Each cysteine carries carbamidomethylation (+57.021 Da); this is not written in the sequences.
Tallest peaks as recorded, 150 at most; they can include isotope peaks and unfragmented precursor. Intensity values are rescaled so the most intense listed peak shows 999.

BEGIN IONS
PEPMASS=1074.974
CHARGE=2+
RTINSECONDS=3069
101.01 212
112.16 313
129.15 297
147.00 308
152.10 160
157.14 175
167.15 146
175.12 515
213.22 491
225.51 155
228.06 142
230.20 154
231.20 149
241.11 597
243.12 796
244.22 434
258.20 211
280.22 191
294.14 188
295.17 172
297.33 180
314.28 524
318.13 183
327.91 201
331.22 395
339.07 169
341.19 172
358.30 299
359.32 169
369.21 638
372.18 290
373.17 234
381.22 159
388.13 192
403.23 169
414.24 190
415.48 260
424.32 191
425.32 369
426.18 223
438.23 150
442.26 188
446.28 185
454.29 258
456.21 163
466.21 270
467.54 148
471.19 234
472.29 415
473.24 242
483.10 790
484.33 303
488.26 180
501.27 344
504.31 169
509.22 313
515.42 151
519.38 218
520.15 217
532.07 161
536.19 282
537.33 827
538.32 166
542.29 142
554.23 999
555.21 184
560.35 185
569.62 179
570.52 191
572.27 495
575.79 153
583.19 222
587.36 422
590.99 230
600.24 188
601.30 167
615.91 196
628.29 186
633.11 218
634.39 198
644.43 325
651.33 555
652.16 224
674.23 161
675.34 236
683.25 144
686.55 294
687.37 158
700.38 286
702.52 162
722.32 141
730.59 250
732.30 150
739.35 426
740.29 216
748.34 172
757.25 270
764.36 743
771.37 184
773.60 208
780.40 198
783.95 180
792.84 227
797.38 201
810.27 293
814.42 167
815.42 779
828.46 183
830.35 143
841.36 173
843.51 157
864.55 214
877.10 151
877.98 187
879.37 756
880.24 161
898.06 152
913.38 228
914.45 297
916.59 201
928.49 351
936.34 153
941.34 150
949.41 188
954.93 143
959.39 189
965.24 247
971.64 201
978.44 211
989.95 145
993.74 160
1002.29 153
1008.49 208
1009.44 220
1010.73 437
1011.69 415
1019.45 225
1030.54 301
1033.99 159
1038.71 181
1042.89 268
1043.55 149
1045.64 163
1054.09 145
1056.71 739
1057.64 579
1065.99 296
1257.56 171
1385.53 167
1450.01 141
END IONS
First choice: [+42.0106]-SEQNAQGADEVVDLNNEM[+15.9949]K
Confidence: high, 99%
Alternative assignments: -
PTMs: acetylation on the N-terminus and oxidation on M18
Monoisotopic mass: 2147.9277 Da
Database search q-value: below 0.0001
Precursor neutral mass: 2147.933 Da
Order not shown by the fragments: E2-N4, D9-V11, N16-E17
Labelled peaks:
129.15	y1-H2O
147.00	y1
241.11	b2-H2O
294.14	y2
369.21	b3-H2O
501.27	b4
537.33	y4
538.32	y4 13C
554.23	b5-H2O
572.27	b5
651.33	y5
652.16	y5 13C
683.25	b6-NH3
700.38	b6
739.35	b7-H2O
757.25	b7
764.36	y6
828.46	b8
879.37	y7
880.24	y7 13C
978.44	y8
1010.73	y18^2+
1065.99	p-H2O^2+
1385.53	b13

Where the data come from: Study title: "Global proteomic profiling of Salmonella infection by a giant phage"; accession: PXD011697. The sample originates from Salmonella phage SPN3US. Experimental condition: material: cells; medium: M9CA medium with glucose. The peptides come from proteins digested with trypsin. Instrument: Orbitrap Fusion Lumos. The fragment scans are low resolution (about ±0.5 m/z).